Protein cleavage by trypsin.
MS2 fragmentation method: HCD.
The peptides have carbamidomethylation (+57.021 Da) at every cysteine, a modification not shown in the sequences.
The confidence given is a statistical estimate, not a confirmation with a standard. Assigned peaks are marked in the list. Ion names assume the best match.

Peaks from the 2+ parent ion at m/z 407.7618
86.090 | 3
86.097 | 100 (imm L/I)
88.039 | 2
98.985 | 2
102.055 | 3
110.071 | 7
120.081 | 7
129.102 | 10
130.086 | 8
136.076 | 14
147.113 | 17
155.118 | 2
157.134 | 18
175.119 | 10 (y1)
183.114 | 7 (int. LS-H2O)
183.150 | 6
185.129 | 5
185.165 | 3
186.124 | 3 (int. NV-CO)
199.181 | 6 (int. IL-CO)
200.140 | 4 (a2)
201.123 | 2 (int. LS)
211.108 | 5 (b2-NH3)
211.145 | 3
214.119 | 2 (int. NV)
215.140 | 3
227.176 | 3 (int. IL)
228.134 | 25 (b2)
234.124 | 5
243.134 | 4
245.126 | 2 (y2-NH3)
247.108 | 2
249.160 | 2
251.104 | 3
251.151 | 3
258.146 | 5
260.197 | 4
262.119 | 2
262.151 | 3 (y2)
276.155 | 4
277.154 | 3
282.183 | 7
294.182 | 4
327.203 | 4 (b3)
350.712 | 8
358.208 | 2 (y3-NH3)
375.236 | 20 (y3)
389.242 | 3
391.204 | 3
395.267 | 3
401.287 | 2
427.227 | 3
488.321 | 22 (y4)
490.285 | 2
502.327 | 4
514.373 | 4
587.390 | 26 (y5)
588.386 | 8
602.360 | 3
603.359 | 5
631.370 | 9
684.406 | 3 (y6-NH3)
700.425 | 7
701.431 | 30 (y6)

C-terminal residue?
That is arginine (R).

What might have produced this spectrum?
INVILSR (almost certain, 99%)

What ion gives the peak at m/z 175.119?
The peak at m/z 175.119 is assigned to y1, which represents the last residue (R), charge 1+.

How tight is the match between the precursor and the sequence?
By calculation the m/z is 407.7609, which means an error of +2.2 ppm.